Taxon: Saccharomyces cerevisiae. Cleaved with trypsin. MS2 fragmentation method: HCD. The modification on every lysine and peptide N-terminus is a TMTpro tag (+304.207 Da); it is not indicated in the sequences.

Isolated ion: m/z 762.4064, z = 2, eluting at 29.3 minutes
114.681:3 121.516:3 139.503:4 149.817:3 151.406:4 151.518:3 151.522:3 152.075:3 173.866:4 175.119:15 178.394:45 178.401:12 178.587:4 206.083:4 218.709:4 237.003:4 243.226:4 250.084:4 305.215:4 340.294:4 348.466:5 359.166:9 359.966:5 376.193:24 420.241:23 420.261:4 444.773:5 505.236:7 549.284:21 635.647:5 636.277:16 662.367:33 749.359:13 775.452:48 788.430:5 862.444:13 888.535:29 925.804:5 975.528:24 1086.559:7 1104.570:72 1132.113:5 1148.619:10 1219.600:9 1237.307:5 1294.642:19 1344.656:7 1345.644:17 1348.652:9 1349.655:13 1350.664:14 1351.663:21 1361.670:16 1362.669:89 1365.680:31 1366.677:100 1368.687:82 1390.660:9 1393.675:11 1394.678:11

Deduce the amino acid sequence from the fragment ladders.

The precursor is at m/z 762.4064, its charge is 2+, and its neutral mass is 1522.798 Da.

The y series goes from the C-terminus, and its starting value is water plus a proton (19.018):
y1 175.119: +156.101 = R
y3 376.193: +201.074 = a gap, perhaps N + S
y4 505.236: +129.043 = E
y5 636.277: +131.041 = M
y6 749.359: +113.082 = L/I
y7 862.444: +113.085 = L/I
y8 975.528: +113.084 = L/I
y9 1104.570: +129.042 = E
MH+ exceeds the last y ion by 419.24, corresponding to D with the terminal +304.21

b ions in order from the N-terminus, measured from a proton (1.007):
b1 420.241: +419.234 = D with the terminal +304.21
b2 549.284: +129.043 = E
b3 662.367: +113.083 = L/I
b4 775.452: +113.085 = L/I
b5 888.535: +113.083 = L/I
b7 1148.619: +260.084 = a gap, perhaps E + M
From: last b ion; to: whole peptide (MH+ - H2O); difference: 357.18 = a stretch that the mass alone does not identify

These steps get as far as DELLLME[201.074 Da]R, leaving the gaps open. Any L could be I.

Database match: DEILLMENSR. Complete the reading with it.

201.074: NS, 201.075 by calculation
Peptide mass: 1522.799 Da (calculated).

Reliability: confident
Annotated peaks: 175.119 is y1; 305.215 is cleaved tag; 359.166 is y3-NH3; 376.193 is y3; 420.241 is b1; 505.236 is y4; 549.284 is b2; 636.277 is y5; 662.367 is b3; 749.359 is y6; 775.452 is b4; 862.444 is y7; 888.535 is b5; 975.528 is y8; 1086.559 is y9-H2O; 1104.570 is y9; 1148.619 is b7